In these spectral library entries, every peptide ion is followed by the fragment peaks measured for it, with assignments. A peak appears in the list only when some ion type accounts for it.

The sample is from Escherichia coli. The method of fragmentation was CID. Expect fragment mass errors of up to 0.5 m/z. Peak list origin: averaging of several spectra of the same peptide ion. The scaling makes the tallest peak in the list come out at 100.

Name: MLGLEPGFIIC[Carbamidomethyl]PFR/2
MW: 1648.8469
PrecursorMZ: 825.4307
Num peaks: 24
302.20 3 b3
387.20 3 a4
419.30 6 y3
420.30 1 y3 isotope
526.20 3 b5-H2O
544.20 17 b5
554.00 7 y9(2+)
579.30 17 y4
580.40 4 y4 isotope
692.40 8 y5
693.50 3 y5 isotope
703.50 4 y12(2+)
805.50 10 y6
806.50 4 y6 isotope
952.60 2 y7
953.70 1 y7 isotope
958.50 4 b9
959.50 1 b9 isotope
1106.60 100 y9
1107.60 52 y9 isotope
1231.50 3 b11
1232.50 3 b11 isotope
1235.60 13 y10
1236.60 7 y10 isotope
Estimated confidence: almost certain, 99%